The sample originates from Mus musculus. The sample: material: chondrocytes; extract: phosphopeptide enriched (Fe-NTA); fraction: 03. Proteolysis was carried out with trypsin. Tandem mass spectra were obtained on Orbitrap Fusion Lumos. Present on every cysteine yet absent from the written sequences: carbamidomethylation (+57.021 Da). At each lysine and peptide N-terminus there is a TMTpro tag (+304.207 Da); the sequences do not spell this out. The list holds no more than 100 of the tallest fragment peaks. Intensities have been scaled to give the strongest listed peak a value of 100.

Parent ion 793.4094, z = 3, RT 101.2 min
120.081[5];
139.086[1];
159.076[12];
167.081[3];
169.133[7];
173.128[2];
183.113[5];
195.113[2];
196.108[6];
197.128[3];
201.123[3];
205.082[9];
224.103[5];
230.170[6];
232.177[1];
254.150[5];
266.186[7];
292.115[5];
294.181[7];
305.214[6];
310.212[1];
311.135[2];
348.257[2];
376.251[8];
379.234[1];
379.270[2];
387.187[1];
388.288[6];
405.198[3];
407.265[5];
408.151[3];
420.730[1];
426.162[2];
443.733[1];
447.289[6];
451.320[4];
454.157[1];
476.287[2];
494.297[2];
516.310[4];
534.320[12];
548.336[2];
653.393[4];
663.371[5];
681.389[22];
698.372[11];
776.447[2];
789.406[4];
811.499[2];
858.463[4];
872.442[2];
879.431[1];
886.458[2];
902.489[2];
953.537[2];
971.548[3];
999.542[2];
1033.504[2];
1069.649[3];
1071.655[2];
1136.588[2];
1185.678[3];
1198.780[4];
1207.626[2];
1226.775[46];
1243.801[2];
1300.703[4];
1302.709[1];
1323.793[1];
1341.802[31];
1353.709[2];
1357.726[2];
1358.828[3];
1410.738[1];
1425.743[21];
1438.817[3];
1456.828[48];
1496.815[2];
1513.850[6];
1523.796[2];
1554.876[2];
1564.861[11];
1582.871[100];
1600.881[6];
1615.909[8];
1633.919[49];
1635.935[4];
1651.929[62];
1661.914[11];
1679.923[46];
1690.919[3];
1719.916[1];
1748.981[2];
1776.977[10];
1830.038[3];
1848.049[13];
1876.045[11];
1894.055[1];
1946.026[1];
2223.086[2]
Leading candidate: AASFLKDDGS[+79.9663]PPVLSAD
Probability correct: 99%
Formula: C90[13C]14H167N20[15N]4O36P | Precursor error: +0.0 ppm | Explained intensity: 59% | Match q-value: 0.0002 | Protein's organism: Mus musculus | Order not shown by the fragments: L5-K6, P11-V13, A16-D17
Fragment matches:
120.081 → Imm-F
159.076 → int(AS)
169.133 → int(PV-CO)
173.128 → int(LS-CO)
183.113 → int(LS-H2O)
195.113 → int(PP)
197.128 → int(PV)
201.123 → int(LS)
205.082 → y2
292.115 → y3
294.181 → int(PPV)
305.214 → tag ion
310.212 → int(PVL)
348.257 → a1
376.251 → b1
387.187 → y4-H2O
405.198 → y4
407.265 → int(PPVL)
447.289 → b2
494.297 → int(PPVLS)
516.310 → b3-H2O
534.320 → b3
548.336 → int(KD)
653.393 → a4
681.389 → b4
698.372 → y7
776.447 → int(LKDD)
1198.780 → a6
1226.775 → b6
1323.793 → b7-H2O
1341.802 → b7
1438.817 → b8-H2O
1456.828 → b8
1496.815 → b9-NH3
1513.850 → b9
1582.871 → b10-H3PO4
1679.923 → b11-H3PO4
1776.977 → b12-H3PO4
1876.045 → b13-H3PO4